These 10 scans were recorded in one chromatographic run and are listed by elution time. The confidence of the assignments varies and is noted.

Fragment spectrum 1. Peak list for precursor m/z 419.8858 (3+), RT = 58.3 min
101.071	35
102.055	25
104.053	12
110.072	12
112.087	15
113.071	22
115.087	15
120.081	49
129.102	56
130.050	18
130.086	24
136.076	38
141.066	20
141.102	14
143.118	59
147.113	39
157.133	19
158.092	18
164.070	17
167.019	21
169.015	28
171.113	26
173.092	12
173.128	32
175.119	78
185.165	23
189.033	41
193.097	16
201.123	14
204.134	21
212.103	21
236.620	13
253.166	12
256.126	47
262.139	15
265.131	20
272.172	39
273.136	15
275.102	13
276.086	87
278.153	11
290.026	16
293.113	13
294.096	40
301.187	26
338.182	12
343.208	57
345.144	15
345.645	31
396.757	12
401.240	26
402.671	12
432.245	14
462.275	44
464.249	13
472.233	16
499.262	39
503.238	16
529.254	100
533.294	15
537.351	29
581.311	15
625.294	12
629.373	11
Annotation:
147.113: y(1) +K
262.139: y(2) +D
432.245: y(4) +AV
533.294: y(5) +T
499.262: b(4)
129.102: y(1)-H2O
130.086: y(1)-NH3
101.071: a(1)
102.055: imm(E)
112.087: imm(R-NH3)
Potential peptides:
#1 [Carbamidomethyl]-ARVDPETAVDK (0.30)
#2 ARVD[Carbamidomethyl]PETAVDK (0.05)
Neutral mass: 1256.636 Da

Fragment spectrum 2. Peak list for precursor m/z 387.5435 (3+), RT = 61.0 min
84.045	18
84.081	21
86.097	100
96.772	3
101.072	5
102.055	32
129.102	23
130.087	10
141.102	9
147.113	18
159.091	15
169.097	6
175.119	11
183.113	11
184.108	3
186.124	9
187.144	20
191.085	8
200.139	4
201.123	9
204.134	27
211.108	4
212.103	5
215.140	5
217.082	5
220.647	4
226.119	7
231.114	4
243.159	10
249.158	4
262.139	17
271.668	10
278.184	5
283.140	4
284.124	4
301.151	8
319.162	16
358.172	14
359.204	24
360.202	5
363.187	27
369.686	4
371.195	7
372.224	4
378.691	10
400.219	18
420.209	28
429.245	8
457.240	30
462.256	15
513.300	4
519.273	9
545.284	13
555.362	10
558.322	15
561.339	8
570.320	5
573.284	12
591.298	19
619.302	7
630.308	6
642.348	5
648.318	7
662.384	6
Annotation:
147.113: y(1) +K
319.162: y(2) +D[Carbamidomethyl]
420.209: y(3) +T
519.273: y(4) +V
648.318: y(5) +E
186.124: b(2) +GK
301.151: b(3) +D
400.219: b(4) +V
513.300: b(5) +I
642.348: b(6) +E
129.102: y(1)-H2O
130.087: y(1)-NH3
630.308: y(5)-H2O
169.097: b(2)-NH3
283.140: b(3)-H2O
284.124: b(3)-NH3
372.224: a(4)
84.045: imm(E-H2O)
84.081: imm(K-NH3)
86.097: imm(L/I)
102.055: imm(E)
Potential peptides:
#1 GKDVIEVTD[Carbamidomethyl]K (0.60)
#2 GKDVIE[Carbamidomethyl]VTDK (0.10)
Neutral mass: 1159.609 Da

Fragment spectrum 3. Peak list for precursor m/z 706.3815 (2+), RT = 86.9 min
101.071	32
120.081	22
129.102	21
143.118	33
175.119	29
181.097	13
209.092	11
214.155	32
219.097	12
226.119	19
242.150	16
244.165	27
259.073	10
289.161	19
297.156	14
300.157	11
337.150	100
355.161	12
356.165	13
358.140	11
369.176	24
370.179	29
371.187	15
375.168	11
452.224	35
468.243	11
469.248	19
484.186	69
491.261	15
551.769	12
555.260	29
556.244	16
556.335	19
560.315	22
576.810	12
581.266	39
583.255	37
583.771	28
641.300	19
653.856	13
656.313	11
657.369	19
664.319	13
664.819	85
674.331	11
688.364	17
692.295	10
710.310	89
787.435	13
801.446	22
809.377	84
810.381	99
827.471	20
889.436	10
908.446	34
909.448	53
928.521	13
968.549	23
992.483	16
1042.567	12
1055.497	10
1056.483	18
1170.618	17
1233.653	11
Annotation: nothing assigned
Potential peptides: no reliable match
Neutral mass: 1410.748 Da

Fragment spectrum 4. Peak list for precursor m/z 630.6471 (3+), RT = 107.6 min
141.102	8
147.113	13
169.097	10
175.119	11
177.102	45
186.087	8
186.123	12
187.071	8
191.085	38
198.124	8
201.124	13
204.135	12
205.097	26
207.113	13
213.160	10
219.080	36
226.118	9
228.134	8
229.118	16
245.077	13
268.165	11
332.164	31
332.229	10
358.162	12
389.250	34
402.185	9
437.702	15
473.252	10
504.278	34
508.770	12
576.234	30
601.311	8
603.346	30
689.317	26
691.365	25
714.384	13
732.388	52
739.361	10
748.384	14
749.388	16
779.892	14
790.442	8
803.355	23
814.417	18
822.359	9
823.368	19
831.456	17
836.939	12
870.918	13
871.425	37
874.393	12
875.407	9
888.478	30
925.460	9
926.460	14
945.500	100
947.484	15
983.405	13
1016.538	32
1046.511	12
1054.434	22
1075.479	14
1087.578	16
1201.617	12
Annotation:
204.135: y(1) +K[Carbamidomethyl]
332.229: y(2) +K
389.250: y(3) +G
504.278: y(4) +D
603.346: y(5) +V
732.388: y(6) +E
831.456: y(7) +V
888.478: y(8) +G
945.500: y(9) +G
473.252: y(9) 2+
1016.538: y(10) +A
508.770: y(10) 2+
1087.578: y(11) +A
1201.617: y(12) +N
601.311: y(12) 2+
779.892: y(15) 2+ +DEI
219.080: b(2) +M[Oxidation]A
332.164: b(3) +I
576.234: b(5) +DE
689.317: b(6) +I
803.355: b(7) +N
874.393: b(8) +A
186.123: y(1)-H2O
714.384: y(6)-H2O
268.165: b(3)-CH4SO
739.361: b(7)-CH4SO
191.085: a(2)
186.087: internal NA
201.124: internal ID-CO
228.134: internal IN
229.118: internal ID
245.077: internal DE
358.162: internal IDE
Potential peptides:
#1 M[Oxidation]AIDEINAAGGVEVDGKK[Carbamidomethyl] (0.35)
#2 M[Oxidation]AIDEINAAGGVEVDGK[Carbamidomethyl]K (0.35)
Neutral mass: 1888.919 Da

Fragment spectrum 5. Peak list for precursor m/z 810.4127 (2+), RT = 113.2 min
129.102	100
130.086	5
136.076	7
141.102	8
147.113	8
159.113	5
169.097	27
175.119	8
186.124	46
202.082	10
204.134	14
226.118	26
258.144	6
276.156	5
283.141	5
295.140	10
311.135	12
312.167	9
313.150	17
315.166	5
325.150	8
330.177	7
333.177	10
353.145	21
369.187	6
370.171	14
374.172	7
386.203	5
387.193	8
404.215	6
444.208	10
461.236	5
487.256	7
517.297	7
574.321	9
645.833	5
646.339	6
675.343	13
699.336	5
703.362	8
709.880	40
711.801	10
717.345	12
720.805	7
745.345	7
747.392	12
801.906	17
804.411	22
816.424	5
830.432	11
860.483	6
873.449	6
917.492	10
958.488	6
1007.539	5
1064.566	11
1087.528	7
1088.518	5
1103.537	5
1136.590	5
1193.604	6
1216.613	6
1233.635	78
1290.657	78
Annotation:
147.113: y(1) +K
276.156: y(2) +E
404.215: y(3) +Q
517.297: y(4) +I
703.362: y(5) +E[Carbamidomethyl]
804.411: y(6) +T
917.492: y(7) +I
1064.566: y(8) +F
1193.604: y(9) +E
1290.657: y(10) +P
645.833: y(10) 2+
709.880: y(11) 2+ +K
202.082: b(2) +SN
330.177: b(3) +K
816.424: b(7)
1103.537: b(9) +TE[Carbamidomethyl]
1216.613: b(10) +I
129.102: y(1)-H2O
130.086: y(1)-NH3
258.144: y(2)-H2O
386.203: y(3)-H2O
312.167: b(3)-H2O
313.150: b(3)-NH3
801.906: parent-NH3 2+
374.172: internal PEF
487.256: internal PEFI
646.339: y(10) 2+ M+1
Potential peptides:
#1 SNKPEFITE[Carbamidomethyl]IQEK (0.30)
#2 SNKPE[Carbamidomethyl]FITEIQEK (0.05)
Neutral mass: 1618.811 Da

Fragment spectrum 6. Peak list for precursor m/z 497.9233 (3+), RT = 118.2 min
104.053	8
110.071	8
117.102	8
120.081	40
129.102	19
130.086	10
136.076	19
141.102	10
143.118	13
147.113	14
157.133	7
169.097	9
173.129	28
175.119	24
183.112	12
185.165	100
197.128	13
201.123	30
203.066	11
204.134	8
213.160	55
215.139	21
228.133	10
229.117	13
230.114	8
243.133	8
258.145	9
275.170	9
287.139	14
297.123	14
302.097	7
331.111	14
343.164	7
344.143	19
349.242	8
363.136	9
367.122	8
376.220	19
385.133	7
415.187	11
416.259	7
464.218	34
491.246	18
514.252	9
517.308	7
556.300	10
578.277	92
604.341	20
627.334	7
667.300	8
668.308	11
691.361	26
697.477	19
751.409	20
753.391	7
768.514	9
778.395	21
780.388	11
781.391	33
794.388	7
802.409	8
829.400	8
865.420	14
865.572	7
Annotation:
147.113: y(1) +K
275.170: y(2) +Q
376.220: y(3) +T
491.246: y(4) +D
578.277: y(5) +S
691.361: y(6) +L
778.395: y(7) +S
865.420: y(8) +S
213.160: b(2) +LV
556.300: b(5) +IDD
627.334: b(6) +A
129.102: y(1)-H2O
130.086: y(1)-NH3
258.145: y(2)-NH3
185.165: a(2)
302.097: internal DDA
344.143: internal IDD
Potential peptides:
#1 LVIDDASSLSDTQK (0.99)
Monoisotopic mass: 1490.7464 Da | Cleavages seen: 10 of 13 | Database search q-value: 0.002 | Neutral mass: 1490.748 Da

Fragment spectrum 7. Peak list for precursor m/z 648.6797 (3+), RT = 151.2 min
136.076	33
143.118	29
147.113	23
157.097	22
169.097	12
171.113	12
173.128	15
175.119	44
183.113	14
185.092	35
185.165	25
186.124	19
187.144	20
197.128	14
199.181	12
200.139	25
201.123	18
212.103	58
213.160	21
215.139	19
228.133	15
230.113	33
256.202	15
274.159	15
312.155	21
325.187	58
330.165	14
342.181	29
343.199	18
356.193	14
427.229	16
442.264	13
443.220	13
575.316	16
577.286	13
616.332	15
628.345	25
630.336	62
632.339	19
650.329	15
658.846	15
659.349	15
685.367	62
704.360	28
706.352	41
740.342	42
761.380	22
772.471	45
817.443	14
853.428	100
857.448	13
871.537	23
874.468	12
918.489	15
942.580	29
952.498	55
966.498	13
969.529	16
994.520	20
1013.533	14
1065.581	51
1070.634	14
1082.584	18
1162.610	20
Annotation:
147.113: y(1) +K
575.316: y(5)
704.360: y(6) +E
817.443: y(7) +L
918.489: y(8) +T
1162.610: y(10) +PF
630.336: y(11) 2+ +P
685.367: b(6)
Potential peptides:
#1 [Carbamidomethyl]-TGKPPFPPFTLETAQQK (0.25)
#2 TGK[Carbamidomethyl]PPFPPFTLETAQQK (0.10)
Neutral mass: 1943.017 Da

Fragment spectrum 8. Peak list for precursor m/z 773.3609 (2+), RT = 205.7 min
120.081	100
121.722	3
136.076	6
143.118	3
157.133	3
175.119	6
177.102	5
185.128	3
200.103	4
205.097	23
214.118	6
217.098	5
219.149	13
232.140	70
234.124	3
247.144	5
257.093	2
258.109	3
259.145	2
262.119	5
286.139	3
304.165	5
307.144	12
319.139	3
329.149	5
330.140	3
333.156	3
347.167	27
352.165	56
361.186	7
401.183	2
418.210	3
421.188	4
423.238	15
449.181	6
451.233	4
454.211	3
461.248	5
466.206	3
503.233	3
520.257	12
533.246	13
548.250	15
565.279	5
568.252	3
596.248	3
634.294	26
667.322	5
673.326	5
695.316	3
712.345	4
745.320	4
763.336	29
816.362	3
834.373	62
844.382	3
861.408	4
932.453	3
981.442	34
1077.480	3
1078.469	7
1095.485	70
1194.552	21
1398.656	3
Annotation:
175.119: y(1) +R
232.140: y(2) +G
347.167: y(3) +N[Deamidated]
533.246: y(4) +W
634.294: y(5) +T
763.336: y(6) +E
834.373: y(7) +A
981.442: y(8) +F
1095.485: y(9) +N
548.250: y(9) 2+
1194.552: y(10) +V
205.097: b(2) +FG
352.165: b(3) +F
451.233: b(4) +V
565.279: b(5) +N
712.345: b(6) +F
330.140: y(3)-NH3
745.320: y(6)-H2O
816.362: y(7)-H2O
1077.480: y(9)-H2O
695.316: b(6)-NH3
177.102: a(2)
423.238: a(4)
214.118: internal VN
219.149: internal FV-CO
234.124: internal NF-CO
247.144: internal FV
262.119: internal NF
304.165: internal GFV
333.156: internal NFA
361.186: internal FVN
418.210: internal GFVN
120.081: imm(F)
Potential peptides:
#1 FGFVNFAETWN[Deamidated]GR (0.99)
Monoisotopic mass: 1544.7048 Da | Cleavages seen: 11 of 12 | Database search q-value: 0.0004 | Neutral mass: 1544.707 Da

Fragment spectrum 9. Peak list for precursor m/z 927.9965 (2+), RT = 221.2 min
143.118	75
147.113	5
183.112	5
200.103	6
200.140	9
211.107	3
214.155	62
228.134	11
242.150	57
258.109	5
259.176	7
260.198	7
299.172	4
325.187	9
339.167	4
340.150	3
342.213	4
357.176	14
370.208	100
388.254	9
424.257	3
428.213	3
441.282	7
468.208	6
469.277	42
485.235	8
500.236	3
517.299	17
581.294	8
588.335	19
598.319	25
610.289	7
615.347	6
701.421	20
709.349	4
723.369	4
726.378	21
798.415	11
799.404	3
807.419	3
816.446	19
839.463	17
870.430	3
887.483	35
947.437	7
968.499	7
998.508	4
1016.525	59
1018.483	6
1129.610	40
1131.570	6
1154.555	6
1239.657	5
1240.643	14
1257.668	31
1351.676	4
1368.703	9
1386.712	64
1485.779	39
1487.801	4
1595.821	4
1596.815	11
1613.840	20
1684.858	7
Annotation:
147.113: y(1) +K
260.198: y(2) +L
388.254: y(3) +Q
517.299: y(4) +E
588.335: y(5) +A
701.421: y(6) +L
816.446: y(7) +D
887.483: y(8) +A
1016.525: y(9) +E
1129.610: y(10) +L
1257.668: y(11) +Q
1386.712: y(12) +E
1485.779: y(13) +V
1613.840: y(14) +Q
807.419: y(14) 2+
242.150: b(2) +[Carbamidomethyl]-LA
370.208: b(3) +Q
469.277: b(4) +V
598.319: b(5) +E
726.378: b(6) +Q
839.463: b(7) +L
968.499: b(8) +E
998.508: y(9)-H2O
1239.657: y(11)-H2O
1240.643: y(11)-NH3
1368.703: y(12)-H2O
1596.815: y(14)-NH3
798.415: y(14)-H2O 2+
581.294: b(5)-NH3
709.349: b(6)-NH3
143.118: a(1)
214.155: a(2)
342.213: a(3)
441.282: a(4)
200.103: internal AQ
200.140: internal QV-CO
228.134: internal QV
258.109: internal EQ
299.172: internal AQV
339.167: internal QVE-H2O
357.176: internal QVE
428.213: internal AQVE
485.235: internal QVEQ
500.236: internal EQLE
Potential peptides:
#1 [Carbamidomethyl]-LAQVEQLEADLAEQLK (0.65)
Neutral mass: 1853.978 Da

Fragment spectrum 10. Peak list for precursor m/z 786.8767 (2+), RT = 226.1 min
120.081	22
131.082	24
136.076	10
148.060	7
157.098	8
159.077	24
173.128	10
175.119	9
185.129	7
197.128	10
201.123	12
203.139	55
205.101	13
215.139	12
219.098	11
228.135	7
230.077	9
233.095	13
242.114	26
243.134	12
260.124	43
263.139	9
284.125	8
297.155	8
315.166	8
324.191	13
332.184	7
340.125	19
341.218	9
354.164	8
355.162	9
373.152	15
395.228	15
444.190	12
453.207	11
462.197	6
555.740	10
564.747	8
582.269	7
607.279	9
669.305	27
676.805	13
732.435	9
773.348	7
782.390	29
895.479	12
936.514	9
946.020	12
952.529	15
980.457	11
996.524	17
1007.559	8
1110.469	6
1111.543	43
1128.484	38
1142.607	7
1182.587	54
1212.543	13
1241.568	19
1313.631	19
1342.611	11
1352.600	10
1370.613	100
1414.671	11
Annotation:
203.139: y(2) +LA
332.184: y(3) +E
582.269: y(5) +D[Cation:Na]L
669.305: y(6) +S
782.390: y(7) +L
895.479: y(8) +I
996.524: y(9) +T
1111.543: y(10) +D
1182.587: y(11) +A
1313.631: y(12) +M
1414.671: y(13) +T
159.077: b(2) +SA
260.124: b(3) +T
462.197: b(5) +MA
1128.484: b(11)
1241.568: b(12) +L
1370.613: b(13) +E
185.129: y(2)-H2O
242.114: b(3)-H2O
373.152: b(4)-H2O
444.190: b(5)-H2O
773.348: b(8)-H2O
1110.469: b(11)-H2O
1352.600: b(13)-H2O
131.082: a(2)
1342.611: a(13)
173.128: internal LS-CO
197.128: internal TI-H2O
201.123: internal LS
205.101: internal TM-CO
215.139: internal TI
233.095: internal TM
243.134: internal LE
Potential peptides:
#1 SATMADTILSDLELA and a sodium ion in place of a proton (+21.982 Da), position not fixed by the fragments (0.90)
Neutral mass: 1571.739 Da

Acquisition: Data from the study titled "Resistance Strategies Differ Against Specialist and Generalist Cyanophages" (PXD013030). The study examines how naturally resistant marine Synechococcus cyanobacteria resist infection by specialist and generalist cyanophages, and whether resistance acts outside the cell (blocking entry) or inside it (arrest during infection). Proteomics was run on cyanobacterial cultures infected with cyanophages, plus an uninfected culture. The sample: organism: Synechococcus; treatment: cyanophage infection. Proteins were cut into peptides with trypsin. Instrument: Q Exactive; fragmentation: HCD.